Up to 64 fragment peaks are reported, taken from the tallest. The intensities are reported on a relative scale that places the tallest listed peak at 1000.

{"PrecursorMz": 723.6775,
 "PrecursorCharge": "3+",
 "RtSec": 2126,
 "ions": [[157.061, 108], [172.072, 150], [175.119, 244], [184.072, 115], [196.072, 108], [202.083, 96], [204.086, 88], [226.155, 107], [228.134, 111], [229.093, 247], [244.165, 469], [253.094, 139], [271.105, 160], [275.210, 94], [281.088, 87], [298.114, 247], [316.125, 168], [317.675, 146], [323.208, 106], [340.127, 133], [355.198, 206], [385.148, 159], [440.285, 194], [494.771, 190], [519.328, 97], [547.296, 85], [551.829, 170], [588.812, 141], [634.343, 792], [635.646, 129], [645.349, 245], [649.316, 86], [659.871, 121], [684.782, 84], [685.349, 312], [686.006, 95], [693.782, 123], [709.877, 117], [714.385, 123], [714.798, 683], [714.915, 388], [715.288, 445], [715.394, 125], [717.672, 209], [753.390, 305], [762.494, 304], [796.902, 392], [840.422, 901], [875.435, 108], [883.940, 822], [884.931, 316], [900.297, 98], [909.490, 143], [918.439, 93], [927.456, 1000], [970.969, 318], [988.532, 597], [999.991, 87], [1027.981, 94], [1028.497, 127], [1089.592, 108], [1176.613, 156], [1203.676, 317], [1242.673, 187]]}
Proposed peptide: GGGGSSSSSSELSTPEKPPHQR - 99%
Backbone bonds with an ion: 15 of 21 | From protein: Hamartin (TSC1, Q92574) | Position in protein: 1034-1055
Peaks accounted for: [(172.072, "b3"), (175.119, "y1"), (184.072, "internal-GGS-H2O"), (202.083, "internal-GGS"), (226.155, "internal-KP"), (229.093, "b4"), (298.114, "b5-H2O"), (316.125, "b5"), (317.675, "y5^2"), (323.208, "internal-KPP"), (355.198, "internal-PEK"), (385.148, "b6-H2O"), (494.771, "y8^2"), (588.812, "y10^2"), (634.343, "y5"), (645.349, "y11^2"), (709.877, "y12^2"), (717.672, "precursor-H2O^3"), (753.390, "y13^2"), (796.902, "y14^2"), (840.422, "y15^2"), (883.940, "y16^2"), (918.439, "y17-H2O^2"), (927.456, "y17^2"), (970.969, "y18^2"), (988.532, "y8"), (1027.981, "y20^2"), (1089.592, "y9"), (1176.613, "y10")]

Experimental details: Organisms in this study: Homo sapiens and Mus musculus. Proteolytic enzyme: trypsin. Acquisition instrument: Q Exactive.